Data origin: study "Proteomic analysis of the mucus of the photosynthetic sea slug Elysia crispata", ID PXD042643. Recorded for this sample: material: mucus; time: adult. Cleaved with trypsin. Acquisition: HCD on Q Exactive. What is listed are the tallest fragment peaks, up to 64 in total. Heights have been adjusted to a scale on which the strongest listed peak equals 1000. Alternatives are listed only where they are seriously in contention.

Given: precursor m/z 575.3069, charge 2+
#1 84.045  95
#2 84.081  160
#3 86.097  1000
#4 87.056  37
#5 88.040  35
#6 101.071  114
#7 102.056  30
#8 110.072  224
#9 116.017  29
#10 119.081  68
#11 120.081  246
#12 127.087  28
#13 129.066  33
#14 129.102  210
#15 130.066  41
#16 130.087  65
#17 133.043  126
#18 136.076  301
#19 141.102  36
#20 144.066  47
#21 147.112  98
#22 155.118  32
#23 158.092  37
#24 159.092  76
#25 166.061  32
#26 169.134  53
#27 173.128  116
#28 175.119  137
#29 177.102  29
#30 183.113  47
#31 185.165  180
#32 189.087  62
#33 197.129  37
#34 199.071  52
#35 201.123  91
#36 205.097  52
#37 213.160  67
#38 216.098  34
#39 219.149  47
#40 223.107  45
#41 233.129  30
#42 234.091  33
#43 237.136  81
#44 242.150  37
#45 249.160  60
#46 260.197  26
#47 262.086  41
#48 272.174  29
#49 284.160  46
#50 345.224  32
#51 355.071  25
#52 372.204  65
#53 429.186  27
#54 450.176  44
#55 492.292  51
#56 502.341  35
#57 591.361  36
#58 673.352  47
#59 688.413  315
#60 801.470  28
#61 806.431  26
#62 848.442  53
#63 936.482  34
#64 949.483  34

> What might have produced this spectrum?
LSTC(cam)PVFGIR, 0.99

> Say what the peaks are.
immonium L/I (86.097) | immonium F (120.081) | immonium C(cam) (133.043) | y(1)-NH3 (158.092) | int(PV-CO) (169.134) | a(2) (173.128) | y(1) (175.119) | int(FG-CO) (177.102) | b(2)-H2O (183.113) | int(ST) (189.087) | int(PV) (197.129) | b(2) (201.123) | int(FG) (205.097) | int(TC(cam)-CO) (234.091) | int(TC(cam)) (262.086) | b(3)-H2O (284.160) | y(3) (345.224) | y(4) (492.292) | y(5) (591.361) | y(6) (688.413) | y(7) (848.442) | y(8) (949.483)